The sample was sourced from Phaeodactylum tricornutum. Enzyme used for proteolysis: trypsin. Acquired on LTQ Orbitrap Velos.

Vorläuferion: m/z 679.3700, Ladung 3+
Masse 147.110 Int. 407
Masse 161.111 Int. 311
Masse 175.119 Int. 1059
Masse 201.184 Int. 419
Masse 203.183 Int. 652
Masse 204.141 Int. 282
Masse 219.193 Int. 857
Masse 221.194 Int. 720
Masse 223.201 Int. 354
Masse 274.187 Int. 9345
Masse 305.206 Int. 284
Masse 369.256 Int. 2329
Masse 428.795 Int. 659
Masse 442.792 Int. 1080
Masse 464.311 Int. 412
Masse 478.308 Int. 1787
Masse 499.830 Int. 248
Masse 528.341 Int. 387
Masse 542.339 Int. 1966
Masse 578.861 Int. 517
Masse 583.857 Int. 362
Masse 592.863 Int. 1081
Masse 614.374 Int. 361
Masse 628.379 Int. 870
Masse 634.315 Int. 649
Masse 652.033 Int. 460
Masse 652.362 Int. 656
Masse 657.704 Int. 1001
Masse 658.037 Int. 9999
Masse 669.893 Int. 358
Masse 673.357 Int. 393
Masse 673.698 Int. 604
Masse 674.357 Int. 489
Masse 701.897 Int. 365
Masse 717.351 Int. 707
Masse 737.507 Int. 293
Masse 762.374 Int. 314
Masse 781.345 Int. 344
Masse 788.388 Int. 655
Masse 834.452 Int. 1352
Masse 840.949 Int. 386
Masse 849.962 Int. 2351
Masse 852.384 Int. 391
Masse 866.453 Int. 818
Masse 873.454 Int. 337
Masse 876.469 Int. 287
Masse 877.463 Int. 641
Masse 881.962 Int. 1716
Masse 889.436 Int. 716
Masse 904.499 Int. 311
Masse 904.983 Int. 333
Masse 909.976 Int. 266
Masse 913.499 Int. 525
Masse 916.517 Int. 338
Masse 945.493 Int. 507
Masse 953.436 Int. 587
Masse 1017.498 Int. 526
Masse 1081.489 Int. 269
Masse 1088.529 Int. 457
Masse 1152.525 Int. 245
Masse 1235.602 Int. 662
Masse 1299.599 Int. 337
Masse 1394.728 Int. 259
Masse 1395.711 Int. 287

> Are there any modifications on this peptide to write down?
Yes, report an iTRAQ 8-plex tag on the N-terminus, an iTRAQ 8-plex tag on K1 and oxidation on M7.

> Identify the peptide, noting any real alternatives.
[iTRAQ8plex]-K[iTRAQ8plex]FAQTAM[Oxidation]GTSDVR (99%)

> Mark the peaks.
ion	m/z
y(1)	175.119
y(2)	274.187
b(1)²⁺	369.256
b(2)²⁺	442.792
b(3)²⁺	478.308
b(4)²⁺	542.339
b(5)-H2O²⁺	583.857
b(5)²⁺	592.863
b(6)²⁺	628.379
y(6)	634.315
parent-CH4SO³⁺	658.037
parent-H2O³⁺	673.357
parent-NH3³⁺	673.698
b(7)²⁺	701.897
y(7)-CH4SO	717.351
b(1)	737.507
y(7)	781.345
y(8)-CH4SO	788.388
y(8)	852.384
b(11)-NH3²⁺	873.454
b(11)²⁺	881.962
y(9)-CH4SO	889.436
y(9)	953.436
y(10)	1081.489
y(11)-CH4SO	1088.529
y(11)	1152.525
y(12)-CH4SO	1235.602
y(12)	1299.599

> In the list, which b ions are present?
b1, b2, b3, b4, b5, b6, b7 and b11.